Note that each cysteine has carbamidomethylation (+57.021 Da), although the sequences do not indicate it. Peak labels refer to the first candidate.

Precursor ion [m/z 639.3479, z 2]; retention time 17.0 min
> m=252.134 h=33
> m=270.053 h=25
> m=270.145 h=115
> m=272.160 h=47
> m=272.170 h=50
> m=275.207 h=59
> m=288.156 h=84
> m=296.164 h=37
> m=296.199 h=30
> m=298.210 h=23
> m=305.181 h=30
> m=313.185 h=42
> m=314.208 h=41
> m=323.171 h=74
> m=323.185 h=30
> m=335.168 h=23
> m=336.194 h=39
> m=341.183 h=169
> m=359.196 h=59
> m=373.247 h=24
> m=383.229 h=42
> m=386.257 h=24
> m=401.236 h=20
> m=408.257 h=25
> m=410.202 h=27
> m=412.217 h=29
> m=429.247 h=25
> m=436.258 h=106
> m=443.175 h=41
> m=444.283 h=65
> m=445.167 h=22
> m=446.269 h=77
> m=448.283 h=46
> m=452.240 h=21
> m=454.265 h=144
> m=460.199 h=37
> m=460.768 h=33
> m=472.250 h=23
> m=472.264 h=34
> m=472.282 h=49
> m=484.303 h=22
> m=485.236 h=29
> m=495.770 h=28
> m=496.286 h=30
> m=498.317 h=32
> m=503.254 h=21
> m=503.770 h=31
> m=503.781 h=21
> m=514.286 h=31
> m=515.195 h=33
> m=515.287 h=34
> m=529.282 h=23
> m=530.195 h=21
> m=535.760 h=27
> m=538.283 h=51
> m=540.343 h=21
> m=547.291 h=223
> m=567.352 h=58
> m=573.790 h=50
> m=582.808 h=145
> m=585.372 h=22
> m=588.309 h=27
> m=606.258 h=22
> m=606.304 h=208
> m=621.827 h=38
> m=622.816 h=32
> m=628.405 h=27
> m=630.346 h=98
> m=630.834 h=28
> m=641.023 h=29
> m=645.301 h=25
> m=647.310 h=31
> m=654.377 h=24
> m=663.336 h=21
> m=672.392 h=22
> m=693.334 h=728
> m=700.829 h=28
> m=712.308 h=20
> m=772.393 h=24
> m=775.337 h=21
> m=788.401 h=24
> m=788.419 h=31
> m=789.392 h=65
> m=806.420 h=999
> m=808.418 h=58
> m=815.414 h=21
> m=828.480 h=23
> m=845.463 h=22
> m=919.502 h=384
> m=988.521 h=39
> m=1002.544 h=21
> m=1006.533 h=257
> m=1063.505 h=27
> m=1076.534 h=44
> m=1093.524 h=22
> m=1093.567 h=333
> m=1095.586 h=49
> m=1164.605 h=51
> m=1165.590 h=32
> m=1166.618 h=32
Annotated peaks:
mz,ion
275.207,y2
446.269,y4
606.304,y5
693.334,y6
806.420,y7
919.502,y8
1006.533,y9
503.770,y9 2+
1093.567,y10
547.291,y10 2+
1164.605,y11
582.808,y11 2+
272.160,b3
359.196,b4
472.282,b5
672.392,b7
429.247,y4-NH3
788.401,y7-H2O
789.392,y7-NH3
988.521,y9-H2O
1076.534,y10-NH3
538.283,y10-H2O 2+
341.183,b4-H2O
454.265,b5-H2O
567.352,b6-H2O
654.377,b7-H2O
444.283,a5
630.346,precursor-H2O 2+
630.834,precursor-NH3 2+
270.145,internal SSI-H2O
288.156,internal SSI
296.199,internal SIL-H2O
314.208,internal SIL
401.236,internal SSIL
460.199,internal CGNK
Call: LASSILSCGNKK
Confidence: 99%
Bond coverage: 9 of 11
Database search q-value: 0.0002
Measured neutral mass: 1276.681 Da

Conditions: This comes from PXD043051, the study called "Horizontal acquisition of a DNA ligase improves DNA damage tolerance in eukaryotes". Species: Adineta vaga. Digest: trypsin. The mass spectrometer was timsTOF Pro.